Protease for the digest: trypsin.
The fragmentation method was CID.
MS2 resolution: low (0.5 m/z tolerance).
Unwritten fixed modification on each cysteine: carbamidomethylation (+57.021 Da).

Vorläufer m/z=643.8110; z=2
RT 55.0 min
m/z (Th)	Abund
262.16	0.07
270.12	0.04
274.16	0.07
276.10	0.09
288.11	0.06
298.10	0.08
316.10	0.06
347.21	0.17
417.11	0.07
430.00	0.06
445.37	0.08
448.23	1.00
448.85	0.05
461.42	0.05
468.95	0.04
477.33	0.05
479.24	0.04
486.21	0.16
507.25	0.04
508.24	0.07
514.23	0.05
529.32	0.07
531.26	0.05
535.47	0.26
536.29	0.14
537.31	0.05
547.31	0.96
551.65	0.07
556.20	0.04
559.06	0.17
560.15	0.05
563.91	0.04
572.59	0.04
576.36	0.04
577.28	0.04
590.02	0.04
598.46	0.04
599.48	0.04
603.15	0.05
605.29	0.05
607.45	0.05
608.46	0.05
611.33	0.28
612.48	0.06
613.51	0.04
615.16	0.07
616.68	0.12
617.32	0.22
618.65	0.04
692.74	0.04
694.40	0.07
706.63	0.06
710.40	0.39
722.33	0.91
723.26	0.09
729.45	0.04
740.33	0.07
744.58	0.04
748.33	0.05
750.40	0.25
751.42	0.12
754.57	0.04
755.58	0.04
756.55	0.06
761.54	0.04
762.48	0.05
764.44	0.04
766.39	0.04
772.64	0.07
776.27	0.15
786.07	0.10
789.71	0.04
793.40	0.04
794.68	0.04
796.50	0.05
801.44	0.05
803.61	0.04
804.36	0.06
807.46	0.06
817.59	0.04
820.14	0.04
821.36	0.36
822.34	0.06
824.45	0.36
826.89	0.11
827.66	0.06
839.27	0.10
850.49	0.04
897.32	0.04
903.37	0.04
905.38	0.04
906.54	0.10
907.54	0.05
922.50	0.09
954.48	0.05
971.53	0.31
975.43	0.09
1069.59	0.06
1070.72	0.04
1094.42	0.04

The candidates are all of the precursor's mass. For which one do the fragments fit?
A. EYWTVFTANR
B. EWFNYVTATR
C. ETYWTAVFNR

B

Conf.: firm
Fragment assignments:
mz,ion
448.23,y4
547.31,y5
722.33,b5-H2O
710.40,y6
824.45,y7
821.36,b6-H2O
971.53,y8
347.21,y3
486.21,y8++
839.27,b6
276.10,y2
922.50,b7-H2O
298.10,b2-H2O
740.33,b5
529.32,y5-H2O
288.11,a2
316.10,b2
954.48,y8-NH3